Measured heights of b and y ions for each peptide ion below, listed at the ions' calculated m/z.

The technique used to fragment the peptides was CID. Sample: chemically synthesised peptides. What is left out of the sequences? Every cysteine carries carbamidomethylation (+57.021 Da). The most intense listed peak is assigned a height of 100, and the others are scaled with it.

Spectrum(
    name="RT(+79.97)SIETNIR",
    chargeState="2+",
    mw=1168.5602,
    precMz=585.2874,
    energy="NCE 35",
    peaks=[
    (175.119, 11, "y1"),
    (269.623, 3, "b4^2"),
    (288.203, 16, "y2"),
    (316.672, 2, "y5^2"),
    (338.122, 64, "b2"),
    (373.214, 4, "y6^2"),
    (402.246, 8, "y3"),
    (425.154, 2, "b3"),
    (441.689, 4, "b7^2"),
    (498.232, 6, "b8^2"),
    (503.294, 57, "y4"),
    (507.237, 9, "y8^2"),
    (538.238, 40, "b4"),
    (632.336, 27, "y5"),
    (667.281, 36, "b5"),
    (745.420, 16, "y6"),
    (768.329, 6, "b6"),
    (832.452, 100, "y7"),
    (882.372, 7, "b7"),
    (995.456, 26, "b8"),
    (1013.466, 11, "y8")
]
)

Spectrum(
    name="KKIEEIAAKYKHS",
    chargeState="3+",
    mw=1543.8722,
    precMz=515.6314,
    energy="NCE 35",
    peaks=[
    (243.109, 19, "y2"),
    (257.197, 2, "b2"),
    (314.687, 1, "b5^2"),
    (331.685, 2, "y5^2"),
    (367.203, 5, "y6^2"),
    (370.281, 3, "b3"),
    (371.204, 4, "y3"),
    (402.722, 4, "y7^2"),
    (406.747, 5, "b7^2"),
    (442.266, 4, "b8^2"),
    (459.264, 23, "y8^2"),
    (499.324, 5, "b4"),
    (506.314, 39, "b9^2"),
    (523.785, 2, "y9^2"),
    (534.267, 5, "y4"),
    (588.306, 19, "y10^2"),
    (628.366, 13, "b5"),
    (644.848, 32, "y11^2"),
    (651.893, 88, "b11^2"),
    (662.362, 6, "y5"),
    (708.896, 100, "y12^2"),
    (720.422, 7, "b12^2"),
    (733.399, 8, "y6"),
    (741.451, 4, "b6"),
    (804.436, 6, "y7"),
    (812.488, 4, "b7"),
    (883.525, 7, "b8"),
    (1011.620, 2, "b9"),
    (1046.563, 5, "y9"),
    (1174.683, 5, "b10"),
    (1175.605, 4, "y10")
]
)

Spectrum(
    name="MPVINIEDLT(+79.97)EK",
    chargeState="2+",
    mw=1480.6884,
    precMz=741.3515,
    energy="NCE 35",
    peaks=[
    (229.101, 5, "b2"),
    (276.155, 9, "y2"),
    (328.169, 42, "b3"),
    (407.665, 3, "y6^2"),
    (441.253, 26, "b4"),
    (457.169, 14, "y3"),
    (464.207, 7, "y7^2"),
    (521.229, 8, "y8^2"),
    (555.296, 15, "b5"),
    (570.253, 27, "y4"),
    (577.771, 12, "y9^2"),
    (627.305, 34, "y10^2"),
    (668.380, 33, "b6"),
    (675.831, 54, "y11^2"),
    (685.280, 38, "y5"),
    (797.423, 18, "b7"),
    (814.323, 20, "y6"),
    (912.450, 25, "b8"),
    (927.407, 19, "y7"),
    (1025.534, 16, "b9"),
    (1041.450, 100, "y8"),
    (1154.534, 32, "y9"),
    (1206.548, 4, "b10"),
    (1253.602, 13, "y10"),
    (1335.590, 14, "b11"),
    (1350.655, 3, "y11")
]
)

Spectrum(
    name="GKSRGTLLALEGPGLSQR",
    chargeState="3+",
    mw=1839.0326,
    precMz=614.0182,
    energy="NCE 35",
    peaks=[
    (243.643, 2, "b5^2"),
    (303.178, 3, "y2"),
    (329.188, 27, "y6^2"),
    (357.698, 17, "y7^2"),
    (390.210, 23, "y3"),
    (407.251, 13, "b8^2"),
    (422.220, 4, "y8^2"),
    (429.257, 6, "b4"),
    (442.769, 19, "b9^2"),
    (478.762, 9, "y9^2"),
    (486.278, 6, "b5"),
    (499.311, 83, "b10^2"),
    (503.294, 9, "y4"),
    (514.280, 4, "y10^2"),
    (560.315, 10, "y5"),
    (563.833, 86, "b11^2"),
    (570.822, 3, "y11^2"),
    (587.326, 2, "b6"),
    (592.343, 55, "b12^2"),
    (640.870, 3, "b13^2"),
    (657.368, 71, "y6"),
    (669.380, 9, "b14^2"),
    (700.410, 5, "b7"),
    (714.389, 100, "y7"),
    (725.922, 31, "b15^2"),
    (769.438, 7, "b16^2"),
    (784.449, 2, "y15^2"),
    (813.494, 11, "b8"),
    (827.965, 8, "y16^2"),
    (833.468, 7, "b17^2"),
    (843.432, 41, "y8"),
    (884.531, 12, "b9"),
    (956.516, 9, "y9"),
    (997.615, 6, "b10"),
    (1027.553, 4, "y10"),
    (1126.658, 7, "b11"),
    (1183.679, 8, "b12")
]
)

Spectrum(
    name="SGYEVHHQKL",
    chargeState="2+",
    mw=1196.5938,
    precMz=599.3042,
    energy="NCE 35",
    peaks=[
    (260.197, 10, "y2"),
    (308.124, 4, "b3"),
    (388.255, 4, "y3"),
    (437.167, 10, "b4"),
    (445.746, 2, "y7^2"),
    (469.709, 9, "b8^2"),
    (525.314, 45, "y4"),
    (527.277, 12, "y8^2"),
    (533.757, 100, "b9^2"),
    (536.235, 6, "b5"),
    (555.788, 5, "y9^2"),
    (662.373, 20, "y5"),
    (673.294, 17, "b6"),
    (761.442, 12, "y6"),
    (810.353, 25, "b7"),
    (890.484, 6, "y7"),
    (938.411, 38, "b8"),
    (1066.506, 2, "b9")
]
)

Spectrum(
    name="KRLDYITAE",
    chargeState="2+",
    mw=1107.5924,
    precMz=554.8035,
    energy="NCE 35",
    peaks=[
    (219.098, 21, "y2"),
    (285.203, 3, "b2"),
    (320.145, 18, "y3"),
    (338.692, 1, "b5^2"),
    (395.235, 7, "b6^2"),
    (398.287, 1, "b3"),
    (433.229, 5, "y4"),
    (445.758, 27, "b7^2"),
    (481.277, 100, "b8^2"),
    (490.756, 6, "y8^2"),
    (513.314, 39, "b4"),
    (596.293, 12, "y5"),
    (676.378, 14, "b5"),
    (789.462, 80, "b6"),
    (890.509, 26, "b7"),
    (961.547, 13, "b8"),
    (980.505, 3, "y8")
]
)

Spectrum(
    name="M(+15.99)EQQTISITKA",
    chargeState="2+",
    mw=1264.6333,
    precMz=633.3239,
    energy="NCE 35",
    peaks=[
    (218.150, 12, "y2"),
    (260.160, 2, "y5^2"),
    (277.085, 13, "b2"),
    (319.198, 35, "y3"),
    (405.144, 17, "b3"),
    (431.256, 4, "y8^2"),
    (432.282, 20, "y4"),
    (519.314, 100, "y5"),
    (533.202, 14, "b4"),
    (559.806, 2, "y10^2"),
    (588.800, 14, "b10^2"),
    (733.445, 18, "y7"),
    (747.334, 28, "b6"),
    (834.366, 10, "b7"),
    (861.504, 19, "y8"),
    (947.450, 9, "b8"),
    (989.563, 22, "y9"),
    (1048.498, 21, "b9"),
    (1118.605, 3, "y10")
]
)

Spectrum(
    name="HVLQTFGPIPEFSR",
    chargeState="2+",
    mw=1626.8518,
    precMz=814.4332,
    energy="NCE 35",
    peaks=[
    (237.135, 17, "b2"),
    (262.151, 3, "y2"),
    (350.219, 8, "b3"),
    (409.219, 14, "y3"),
    (423.229, 4, "y7^2"),
    (440.737, 1, "b8^2"),
    (451.740, 2, "y8^2"),
    (478.277, 14, "b4"),
    (497.279, 1, "b9^2"),
    (525.274, 2, "y9^2"),
    (538.262, 6, "y4"),
    (545.806, 3, "b10^2"),
    (575.798, 1, "y10^2"),
    (579.325, 13, "b5"),
    (610.327, 1, "b11^2"),
    (635.315, 100, "y5"),
    (639.828, 3, "y11^2"),
    (683.861, 22, "b12^2"),
    (696.370, 5, "y12^2"),
    (726.393, 48, "b6"),
    (727.377, 20, "b13^2"),
    (745.904, 1, "y13^2"),
    (748.399, 4, "y6"),
    (783.415, 35, "b7"),
    (845.452, 41, "y7"),
    (880.468, 2, "b8"),
    (902.473, 78, "y8"),
    (993.552, 57, "b9"),
    (1049.542, 46, "y9"),
    (1090.604, 3, "b10"),
    (1150.589, 43, "y10"),
    (1219.647, 11, "b11"),
    (1278.648, 29, "y11"),
    (1366.715, 5, "b12"),
    (1391.732, 89, "y12"),
    (1453.747, 5, "b13"),
    (1490.800, 4, "y13")
]
)

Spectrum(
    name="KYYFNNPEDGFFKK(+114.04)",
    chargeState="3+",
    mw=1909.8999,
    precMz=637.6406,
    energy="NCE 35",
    peaks=[
    (228.118, 1, "b3^2"),
    (261.156, 4, "y1"),
    (292.166, 6, "b2"),
    (342.197, 18, "y4^2"),
    (358.674, 3, "b5^2"),
    (370.708, 4, "y5^2"),
    (389.251, 16, "y2"),
    (415.695, 11, "b6^2"),
    (428.222, 10, "y6^2"),
    (455.229, 13, "b3"),
    (464.222, 6, "b7^2"),
    (528.743, 9, "b8^2"),
    (536.319, 51, "y3"),
    (541.269, 100, "y8^2"),
    (586.256, 16, "b9^2"),
    (598.291, 12, "y9^2"),
    (602.297, 21, "b4"),
    (614.767, 13, "b10^2"),
    (655.312, 3, "y10^2"),
    (683.388, 20, "y4"),
    (688.301, 10, "b11^2"),
    (716.340, 10, "b5"),
    (728.846, 8, "y11^2"),
    (740.409, 53, "y5"),
    (761.836, 6, "b12^2"),
    (810.378, 16, "y12^2"),
    (825.883, 3, "b13^2"),
    (830.383, 52, "b6"),
    (855.436, 72, "y6"),
    (891.910, 58, "y13^2"),
    (984.479, 5, "y7"),
    (1056.479, 8, "b8"),
    (1081.531, 7, "y8"),
    (1171.505, 4, "b9"),
    (1228.527, 4, "b10"),
    (1375.595, 1, "b11")
]
)

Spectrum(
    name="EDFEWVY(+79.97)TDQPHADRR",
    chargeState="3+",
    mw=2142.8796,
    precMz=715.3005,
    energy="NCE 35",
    peaks=[
    (327.675, 2, "y5^2"),
    (331.220, 4, "y2"),
    (376.202, 8, "y6^2"),
    (392.145, 1, "b3"),
    (440.231, 10, "y7^2"),
    (497.744, 5, "y8^2"),
    (517.284, 1, "y4"),
    (521.188, 3, "b4"),
    (548.268, 12, "y9^2"),
    (654.343, 1, "y5"),
    (669.783, 98, "y10^2"),
    (707.267, 4, "b5"),
    (719.317, 6, "y11^2"),
    (751.396, 1, "y6"),
    (806.336, 3, "b6"),
    (812.357, 100, "y12^2"),
    (814.309, 5, "b12^2"),
    (876.878, 18, "y13^2"),
    (879.454, 2, "y7"),
    (907.341, 3, "b14^2"),
    (950.412, 13, "y14^2"),
    (985.391, 1, "b15^2"),
    (1007.926, 2, "y15^2"),
    (1265.440, 1, "b9")
]
)

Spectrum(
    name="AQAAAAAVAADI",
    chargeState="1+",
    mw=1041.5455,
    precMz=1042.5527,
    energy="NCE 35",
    peaks=[
    (484.251, 7, "b6"),
    (555.289, 18, "b7"),
    (559.309, 3, "y6"),
    (630.346, 2, "y7"),
    (654.357, 60, "b8"),
    (701.383, 2, "y8"),
    (725.394, 60, "b9"),
    (772.420, 2, "y9"),
    (796.431, 97, "b10"),
    (843.457, 2, "y10"),
    (911.458, 100, "b11")
]
)

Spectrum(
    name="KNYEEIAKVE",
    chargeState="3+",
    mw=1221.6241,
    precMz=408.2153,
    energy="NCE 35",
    peaks=[
    (148.060, 19, "y1"),
    (223.634, 2, "y4^2"),
    (247.129, 5, "y2"),
    (268.129, 2, "b4^2"),
    (280.176, 29, "y5^2"),
    (332.650, 17, "b5^2"),
    (344.697, 5, "y6^2"),
    (375.224, 24, "y3"),
    (389.193, 33, "b6^2"),
    (424.711, 7, "b7^2"),
    (446.261, 100, "y4"),
    (535.251, 12, "b4"),
    (538.293, 21, "b9^2"),
    (547.772, 5, "y9^2"),
    (559.345, 24, "y5"),
    (664.294, 62, "b5"),
    (688.388, 2, "y6")
]
)

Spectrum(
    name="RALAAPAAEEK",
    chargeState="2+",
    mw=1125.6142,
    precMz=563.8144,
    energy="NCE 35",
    peaks=[
    (228.146, 2, "b2"),
    (242.156, 1, "b5^2"),
    (276.155, 20, "y2"),
    (290.682, 4, "b6^2"),
    (326.200, 5, "b7^2"),
    (341.230, 3, "b3"),
    (358.185, 1, "y7^2"),
    (361.719, 4, "b8^2"),
    (393.703, 3, "y8^2"),
    (405.198, 4, "y3"),
    (412.267, 10, "b4"),
    (426.240, 4, "b9^2"),
    (450.245, 2, "y9^2"),
    (476.235, 11, "y4"),
    (483.304, 39, "b5"),
    (485.764, 4, "y10^2"),
    (490.762, 7, "b10^2"),
    (547.272, 11, "y5"),
    (580.357, 2, "b6"),
    (644.325, 21, "y6"),
    (651.394, 23, "b7"),
    (715.362, 12, "y7"),
    (722.431, 37, "b8"),
    (786.399, 4, "y8"),
    (851.473, 100, "b9"),
    (899.483, 3, "y9"),
    (970.520, 7, "y10"),
    (980.516, 54, "b10")
]
)

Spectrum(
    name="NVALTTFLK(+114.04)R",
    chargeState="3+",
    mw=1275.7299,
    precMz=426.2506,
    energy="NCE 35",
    peaks=[
    (175.119, 1, "y1"),
    (214.119, 18, "b2"),
    (265.674, 4, "y3^2"),
    (285.156, 3, "b3"),
    (339.208, 9, "y4^2"),
    (389.732, 3, "y5^2"),
    (398.240, 6, "b4"),
    (417.257, 19, "y2"),
    (440.256, 7, "y6^2"),
    (496.798, 7, "y7^2"),
    (499.287, 1, "b5"),
    (530.341, 13, "y3"),
    (532.317, 100, "y8^2"),
    (551.816, 1, "b9^2"),
    (581.851, 8, "y9^2"),
    (600.335, 3, "b6"),
    (677.409, 4, "y4"),
    (747.404, 2, "b7"),
    (778.457, 2, "y5"),
    (879.505, 1, "y6")
]
)